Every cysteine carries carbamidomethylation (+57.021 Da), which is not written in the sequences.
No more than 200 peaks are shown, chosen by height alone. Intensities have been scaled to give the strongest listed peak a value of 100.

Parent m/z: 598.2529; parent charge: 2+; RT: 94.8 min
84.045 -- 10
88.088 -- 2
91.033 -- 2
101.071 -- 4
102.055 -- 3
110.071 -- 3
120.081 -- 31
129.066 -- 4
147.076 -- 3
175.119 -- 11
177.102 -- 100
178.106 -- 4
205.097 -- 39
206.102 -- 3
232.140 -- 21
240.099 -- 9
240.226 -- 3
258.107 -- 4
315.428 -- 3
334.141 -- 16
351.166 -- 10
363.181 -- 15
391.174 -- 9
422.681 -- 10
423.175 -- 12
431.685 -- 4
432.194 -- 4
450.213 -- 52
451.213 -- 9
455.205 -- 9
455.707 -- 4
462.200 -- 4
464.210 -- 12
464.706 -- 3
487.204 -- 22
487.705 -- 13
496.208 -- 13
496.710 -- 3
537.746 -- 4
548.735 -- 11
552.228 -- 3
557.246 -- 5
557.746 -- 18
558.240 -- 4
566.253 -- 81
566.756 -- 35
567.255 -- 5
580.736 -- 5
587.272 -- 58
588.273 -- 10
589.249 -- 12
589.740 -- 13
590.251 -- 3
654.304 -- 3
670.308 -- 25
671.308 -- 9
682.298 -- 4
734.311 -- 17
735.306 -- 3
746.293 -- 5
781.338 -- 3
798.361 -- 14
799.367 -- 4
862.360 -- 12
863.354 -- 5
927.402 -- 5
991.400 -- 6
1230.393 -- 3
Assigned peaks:
y1 +R: 175.119
y2 +G: 232.140
y3 +M: 363.181
y4 +S: 450.213
y5 +H: 587.272
y6 +M[+15.9949]: 734.311
y7 +Q: 862.360
y7++: 431.685
y8 +E: 991.400
y8++: 496.208
b2 +GF: 205.097
b3 +E: 334.141
b4 +Q: 462.200
b6 +M[+15.9949]H: 746.293
y6-CH4SO: 670.308
y7-H2O++: 422.681
y7-NH3++: 423.175
y8-CH4SO++: 464.210
y8-H2O++: 487.204
b6-CH4SO: 682.298
a2: 177.102
precursor-CH4SO++: 566.253
precursor-H2O++: 589.249
precursor-NH3++: 589.740
internal-EQ-H2O: 240.099
internal-EQ: 258.107
imm(E-H2O): 84.045
imm(Q): 101.071
imm(E): 102.055
imm(H): 110.071
imm(F): 120.081
a2 isotope: 178.106
b2 isotope: 206.102
y4 isotope: 451.213
y8-H2O++ isotope: 487.705
y8++ isotope: 496.710
precursor-CH4SO++ isotope: 566.756
precursor-CH4SO++ 2nd isotope: 567.255
y5 isotope: 588.273
y6-CH4SO isotope: 671.308
Candidate: GFEQM[+15.9949]HSMGR (0.99)
Modifications: oxidation on M5; Chemical formula: C48H74N16O16S2; Calculated monoisotopic mass: 1194.4910 Da; Backbone bonds with an ion: 8 of 9; Precursor neutral mass: 1194.491 Da; Residues the ladder does not order: G1-F2

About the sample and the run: The sample: organism: Helicobacter pylori. The peptides come from proteins digested with trypsin.